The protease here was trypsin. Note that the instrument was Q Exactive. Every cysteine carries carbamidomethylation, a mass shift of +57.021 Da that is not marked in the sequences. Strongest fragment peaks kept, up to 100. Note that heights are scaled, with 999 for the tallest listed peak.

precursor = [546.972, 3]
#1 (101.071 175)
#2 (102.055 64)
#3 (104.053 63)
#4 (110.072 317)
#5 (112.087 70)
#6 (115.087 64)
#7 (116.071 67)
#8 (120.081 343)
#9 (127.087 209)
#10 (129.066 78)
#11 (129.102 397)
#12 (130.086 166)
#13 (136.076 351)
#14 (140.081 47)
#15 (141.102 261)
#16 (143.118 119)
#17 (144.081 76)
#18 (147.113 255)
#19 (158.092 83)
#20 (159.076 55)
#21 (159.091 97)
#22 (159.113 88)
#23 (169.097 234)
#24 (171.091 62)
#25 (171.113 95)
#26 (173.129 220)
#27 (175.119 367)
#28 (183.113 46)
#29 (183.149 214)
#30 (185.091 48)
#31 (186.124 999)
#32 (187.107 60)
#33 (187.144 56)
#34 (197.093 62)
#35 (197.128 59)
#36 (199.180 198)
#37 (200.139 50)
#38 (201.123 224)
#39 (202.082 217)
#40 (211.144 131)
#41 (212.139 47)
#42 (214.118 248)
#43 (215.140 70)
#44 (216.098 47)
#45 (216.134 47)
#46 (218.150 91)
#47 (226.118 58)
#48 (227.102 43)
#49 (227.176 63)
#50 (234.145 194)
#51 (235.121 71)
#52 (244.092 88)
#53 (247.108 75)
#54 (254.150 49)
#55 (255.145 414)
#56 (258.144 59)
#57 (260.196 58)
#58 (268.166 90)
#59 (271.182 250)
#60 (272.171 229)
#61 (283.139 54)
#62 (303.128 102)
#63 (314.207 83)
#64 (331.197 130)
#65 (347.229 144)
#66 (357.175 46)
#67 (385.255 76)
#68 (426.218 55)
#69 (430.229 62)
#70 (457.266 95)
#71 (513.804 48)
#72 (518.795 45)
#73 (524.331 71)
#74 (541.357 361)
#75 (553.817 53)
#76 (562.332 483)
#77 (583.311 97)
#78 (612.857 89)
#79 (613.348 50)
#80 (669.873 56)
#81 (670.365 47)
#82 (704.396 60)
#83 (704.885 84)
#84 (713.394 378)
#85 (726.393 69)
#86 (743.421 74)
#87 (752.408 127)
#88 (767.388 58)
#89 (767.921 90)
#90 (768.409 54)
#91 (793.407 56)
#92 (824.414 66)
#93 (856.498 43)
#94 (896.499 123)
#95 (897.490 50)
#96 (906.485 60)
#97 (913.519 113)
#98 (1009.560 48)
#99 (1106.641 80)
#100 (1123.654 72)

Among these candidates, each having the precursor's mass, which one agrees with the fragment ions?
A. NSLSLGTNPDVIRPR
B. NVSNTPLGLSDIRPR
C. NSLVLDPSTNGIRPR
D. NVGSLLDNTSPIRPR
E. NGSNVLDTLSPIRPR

Final answer: B, NVSNTPLGLSDIRPR. In terms of matched b and y ions, the counts are 5 for A, 15 for B, 6 for C, 6 for D and 4 for E.

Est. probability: 0.99
Explained peaks:
  186.124 a2
  562.332 y10²⁺
  255.145 y2-NH3
  713.394 y13²⁺
  175.119 y1
  541.357 y4
  271.182 y4²⁺
  214.118 b2
  272.171 y2
  913.519 y8
  303.128 int. SNT
  583.311 int. PLGLSD
  457.266 y8²⁺
  268.166 int. PLG
  612.857 y11²⁺
  704.885 y13-NH3²⁺
  158.092 y1-NH3
  1106.641 y10-NH3
  743.421 y6
  1123.654 y10
  524.331 y4-NH3
  112.087 imm R-NH3
  726.393 y6-NH3
  197.093 b2-NH3
  704.396 y13-H2O²⁺
  258.144 int. GLS
  669.873 y12²⁺
  283.139 b3-H2O
  553.817 y10-NH3²⁺
  513.804 y9²⁺
  856.498 y7